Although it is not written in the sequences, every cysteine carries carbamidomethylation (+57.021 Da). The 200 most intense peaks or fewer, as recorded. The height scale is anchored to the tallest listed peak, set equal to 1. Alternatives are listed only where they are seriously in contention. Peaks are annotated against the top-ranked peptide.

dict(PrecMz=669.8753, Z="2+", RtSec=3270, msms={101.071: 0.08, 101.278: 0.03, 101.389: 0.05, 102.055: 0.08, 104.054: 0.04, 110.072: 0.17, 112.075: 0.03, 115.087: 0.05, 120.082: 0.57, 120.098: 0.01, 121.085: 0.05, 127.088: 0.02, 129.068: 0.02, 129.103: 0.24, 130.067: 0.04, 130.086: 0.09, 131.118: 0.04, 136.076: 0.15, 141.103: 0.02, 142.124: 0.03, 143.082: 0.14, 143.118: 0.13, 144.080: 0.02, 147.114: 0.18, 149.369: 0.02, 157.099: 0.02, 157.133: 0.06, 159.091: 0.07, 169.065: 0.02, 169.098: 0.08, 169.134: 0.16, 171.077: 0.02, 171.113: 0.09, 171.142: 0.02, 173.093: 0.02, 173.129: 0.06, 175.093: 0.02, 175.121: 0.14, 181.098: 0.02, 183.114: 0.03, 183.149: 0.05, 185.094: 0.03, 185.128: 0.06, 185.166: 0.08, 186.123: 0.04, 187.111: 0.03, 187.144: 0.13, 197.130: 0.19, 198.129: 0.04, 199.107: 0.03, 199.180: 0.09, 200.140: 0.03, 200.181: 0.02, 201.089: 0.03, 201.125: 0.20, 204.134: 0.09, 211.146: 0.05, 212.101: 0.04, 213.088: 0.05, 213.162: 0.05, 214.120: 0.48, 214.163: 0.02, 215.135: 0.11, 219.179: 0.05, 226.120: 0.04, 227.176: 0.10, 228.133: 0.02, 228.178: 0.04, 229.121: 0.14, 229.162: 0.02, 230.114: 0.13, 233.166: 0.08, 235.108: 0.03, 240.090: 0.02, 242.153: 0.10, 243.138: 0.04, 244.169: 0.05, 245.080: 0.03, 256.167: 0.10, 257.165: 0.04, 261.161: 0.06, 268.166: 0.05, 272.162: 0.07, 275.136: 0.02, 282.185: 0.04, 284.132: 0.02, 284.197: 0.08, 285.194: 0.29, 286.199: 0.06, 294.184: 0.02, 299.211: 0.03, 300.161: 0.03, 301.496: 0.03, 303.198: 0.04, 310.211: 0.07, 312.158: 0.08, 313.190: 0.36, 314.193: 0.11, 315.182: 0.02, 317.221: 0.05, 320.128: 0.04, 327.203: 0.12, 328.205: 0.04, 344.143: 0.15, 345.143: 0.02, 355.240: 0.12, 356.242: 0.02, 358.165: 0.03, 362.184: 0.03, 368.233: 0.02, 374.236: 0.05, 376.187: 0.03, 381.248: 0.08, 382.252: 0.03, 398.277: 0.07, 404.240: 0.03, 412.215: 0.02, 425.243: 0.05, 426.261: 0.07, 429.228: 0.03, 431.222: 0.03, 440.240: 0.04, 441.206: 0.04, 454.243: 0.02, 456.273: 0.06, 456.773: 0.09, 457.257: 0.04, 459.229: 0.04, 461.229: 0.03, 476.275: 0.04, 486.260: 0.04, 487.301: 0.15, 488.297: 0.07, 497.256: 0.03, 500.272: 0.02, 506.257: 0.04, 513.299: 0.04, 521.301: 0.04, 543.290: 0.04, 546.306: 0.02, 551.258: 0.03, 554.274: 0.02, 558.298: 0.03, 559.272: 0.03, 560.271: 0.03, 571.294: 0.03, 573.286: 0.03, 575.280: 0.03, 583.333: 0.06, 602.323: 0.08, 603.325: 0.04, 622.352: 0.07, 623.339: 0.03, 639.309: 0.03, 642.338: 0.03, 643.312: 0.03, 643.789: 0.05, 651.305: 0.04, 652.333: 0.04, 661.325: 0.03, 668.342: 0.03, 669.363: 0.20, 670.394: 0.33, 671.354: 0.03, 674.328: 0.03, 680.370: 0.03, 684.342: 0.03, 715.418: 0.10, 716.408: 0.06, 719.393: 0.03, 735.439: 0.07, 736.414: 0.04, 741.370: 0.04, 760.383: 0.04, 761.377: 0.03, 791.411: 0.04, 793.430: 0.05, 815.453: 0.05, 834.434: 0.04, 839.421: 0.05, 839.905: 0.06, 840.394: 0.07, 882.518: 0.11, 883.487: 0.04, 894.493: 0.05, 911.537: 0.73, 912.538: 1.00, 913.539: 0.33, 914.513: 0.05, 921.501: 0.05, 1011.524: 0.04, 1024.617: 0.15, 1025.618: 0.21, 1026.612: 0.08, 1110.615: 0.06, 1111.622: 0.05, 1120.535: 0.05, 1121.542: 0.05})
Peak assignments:
147.11 y1 +K
303.20 y2 +K[Formyl]
374.24 y3 +A
521.30 y4 +F
622.35 y5 +T
735.44 y6 +L
882.52 y7 +F
1110.62 y9 +DL
229.12 b2 +VE
344.14 b3 +D
129.10 y1-H2O
130.09 y1-NH3
201.13 a2
102.06 immonium E
120.08 immonium F
121.09 immonium F isotope
345.14 b3 isotope
1111.62 y9 isotope
ID: VEDLFLTFAK[Formyl]K (75%)
Neutral mass: 1337.736 Da

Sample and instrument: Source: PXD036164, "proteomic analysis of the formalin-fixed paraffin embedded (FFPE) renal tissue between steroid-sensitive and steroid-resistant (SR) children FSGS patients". Organism(s): Homo sapiens. Experimental condition: material: kidney biopsy, formalin-fixed paraffin-embedded; clinical group: focal segmental glomerulosclerosis (children). Digestion was done with trypsin. Precursors were fragmented using HCD; instrument: Q Exactive HF.